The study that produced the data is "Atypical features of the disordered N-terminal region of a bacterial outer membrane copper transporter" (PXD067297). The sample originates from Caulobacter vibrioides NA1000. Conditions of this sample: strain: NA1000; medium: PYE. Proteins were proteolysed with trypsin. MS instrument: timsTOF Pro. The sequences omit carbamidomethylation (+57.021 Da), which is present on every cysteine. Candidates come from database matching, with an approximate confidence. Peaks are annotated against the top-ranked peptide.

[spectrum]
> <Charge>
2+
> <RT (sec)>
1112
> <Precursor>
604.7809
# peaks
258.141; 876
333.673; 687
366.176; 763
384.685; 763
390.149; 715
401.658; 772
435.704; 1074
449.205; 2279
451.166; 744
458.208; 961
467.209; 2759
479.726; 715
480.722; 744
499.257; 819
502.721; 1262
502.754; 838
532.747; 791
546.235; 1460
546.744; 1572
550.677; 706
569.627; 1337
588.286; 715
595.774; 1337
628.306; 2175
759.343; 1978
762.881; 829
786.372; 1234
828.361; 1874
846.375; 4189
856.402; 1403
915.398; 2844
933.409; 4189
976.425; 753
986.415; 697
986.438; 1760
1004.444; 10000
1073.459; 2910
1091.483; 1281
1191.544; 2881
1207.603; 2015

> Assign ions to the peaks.
* 499.257 = b_4
* 628.306 = b_5 +E
* 759.343 = b_6 +M
* 846.375 = b_7 +S
* 933.409 = b_8 +S
* 467.209 = b_8^2+
* 1004.444 = b_9 +A
* 502.721 = b_9^2+
* 1091.483 = b_10 +S
* 546.235 = b_10^2+
* 258.141 = y_3-H2O
* 828.361 = b_7-H2O
* 915.398 = b_8-H2O
* 458.208 = b_8-H2O^2+
* 986.438 = b_9-H2O
* 1073.459 = b_10-H2O
* 595.774 = p-H2O^2+

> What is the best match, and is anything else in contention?
1) IRNDEMSSASV - confident, 99%